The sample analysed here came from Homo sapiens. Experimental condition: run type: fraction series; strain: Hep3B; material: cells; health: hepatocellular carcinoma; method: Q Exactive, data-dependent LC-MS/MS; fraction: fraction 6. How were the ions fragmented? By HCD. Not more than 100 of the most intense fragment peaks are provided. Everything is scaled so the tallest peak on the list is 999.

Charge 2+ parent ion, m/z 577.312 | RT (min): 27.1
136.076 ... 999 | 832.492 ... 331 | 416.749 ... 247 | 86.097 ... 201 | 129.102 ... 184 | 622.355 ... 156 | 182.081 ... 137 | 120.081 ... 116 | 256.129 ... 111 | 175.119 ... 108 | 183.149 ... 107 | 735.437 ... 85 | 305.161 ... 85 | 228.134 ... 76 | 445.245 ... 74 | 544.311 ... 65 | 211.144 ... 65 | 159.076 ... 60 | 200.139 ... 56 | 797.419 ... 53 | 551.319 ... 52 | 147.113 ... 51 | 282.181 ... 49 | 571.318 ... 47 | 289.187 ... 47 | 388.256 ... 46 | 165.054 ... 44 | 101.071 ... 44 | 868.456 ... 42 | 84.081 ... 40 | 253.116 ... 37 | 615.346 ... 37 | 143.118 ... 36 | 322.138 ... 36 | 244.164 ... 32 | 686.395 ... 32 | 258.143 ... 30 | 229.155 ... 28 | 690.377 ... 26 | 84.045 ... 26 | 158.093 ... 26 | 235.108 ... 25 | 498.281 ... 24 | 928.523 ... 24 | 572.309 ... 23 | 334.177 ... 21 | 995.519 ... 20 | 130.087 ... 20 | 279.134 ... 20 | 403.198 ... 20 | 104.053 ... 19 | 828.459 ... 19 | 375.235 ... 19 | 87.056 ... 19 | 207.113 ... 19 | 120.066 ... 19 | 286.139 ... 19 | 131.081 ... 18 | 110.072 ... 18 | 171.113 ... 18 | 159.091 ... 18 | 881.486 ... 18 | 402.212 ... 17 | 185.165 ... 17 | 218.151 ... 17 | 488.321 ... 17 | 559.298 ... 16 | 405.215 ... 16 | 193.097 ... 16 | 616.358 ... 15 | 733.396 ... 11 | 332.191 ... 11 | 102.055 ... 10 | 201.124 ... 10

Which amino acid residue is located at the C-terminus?
K = lysine.

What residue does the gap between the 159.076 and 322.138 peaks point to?
The spacing of 163.062 matches tyrosine (Y), whose residue mass is 163.063.

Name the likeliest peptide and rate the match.
TGYPLAYVAAK
ID confidence: fairly high

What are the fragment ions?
{"147.113": "y1", "218.151": "y2", "289.187": "y3", "388.256": "y4", "551.319": "y5", "622.355": "y6", "735.437": "y7", "832.492": "y8", "416.749": "y8++", "498.281": "y9++", "159.076": "b2", "322.138": "b3", "129.102": "y1-H2O", "130.087": "y1-NH3", "200.139": "y2-H2O", "201.124": "y2-NH3", "131.081": "a2", "143.118": "int(VA-CO)", "171.113": "int(VA)", "183.149": "int(PL-CO)", "207.113": "int(AY-CO)", "211.144": "int(PL)", "235.108": "int(AY)", "282.181": "int(PLA)", "334.177": "int(AYV)", "405.215": "int(AYVA)", "445.245": "int(YPLA)", "544.311": "int(PLAYV)", "615.346": "int(PLAYVA)", "84.081": "immonium K-NH3", "86.097": "immonium L/I", "136.076": "immonium Y"}

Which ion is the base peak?
Peak m/z 136.076 -> immonium Y: the immonium ion of tyrosine.

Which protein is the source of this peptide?
Multifunctional protein CAD (CAD, P27708), residues 698 to 708.